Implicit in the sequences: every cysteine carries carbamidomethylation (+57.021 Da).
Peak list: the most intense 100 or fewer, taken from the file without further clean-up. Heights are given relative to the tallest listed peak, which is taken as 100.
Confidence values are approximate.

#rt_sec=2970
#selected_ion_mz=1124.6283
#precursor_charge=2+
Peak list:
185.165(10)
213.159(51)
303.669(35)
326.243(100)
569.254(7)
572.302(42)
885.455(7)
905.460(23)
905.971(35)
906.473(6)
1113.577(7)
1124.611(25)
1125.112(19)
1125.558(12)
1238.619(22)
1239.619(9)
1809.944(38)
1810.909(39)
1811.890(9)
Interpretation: LVLIPEENVKDLAEIPDNVK 0.90
Molecular formula: C101H170N24O33; Error: +2.6 ppm; Share of listed intensity explained: 50%; Neutral mass: 2247.242 Da
Identified fragments:
- 185.165: a2
- 213.159: b2
- 326.243: b3
- 569.254: int(PEENV)
- 572.302: y5
- 885.455: y8
- 905.460: y16²⁺
- 1113.577: y10

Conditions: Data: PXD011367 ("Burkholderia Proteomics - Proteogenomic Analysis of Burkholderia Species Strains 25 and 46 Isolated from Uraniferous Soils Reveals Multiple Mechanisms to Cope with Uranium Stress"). Source organism: Burkholderia sp. H5.7(2011). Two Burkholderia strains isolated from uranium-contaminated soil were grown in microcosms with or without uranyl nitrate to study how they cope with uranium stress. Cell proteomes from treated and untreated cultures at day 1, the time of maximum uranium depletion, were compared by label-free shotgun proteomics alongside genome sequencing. The sample: strain: SRS-46; genome: SAMN08567954; material: cells; treatment: uranyl nitrate; dose: 1000 µM uranium; time: 1 day; medium: 4 M medium with 0.04% yeast extract. The digest was prepared with trypsin. The spectra were recorded on Q Exactive.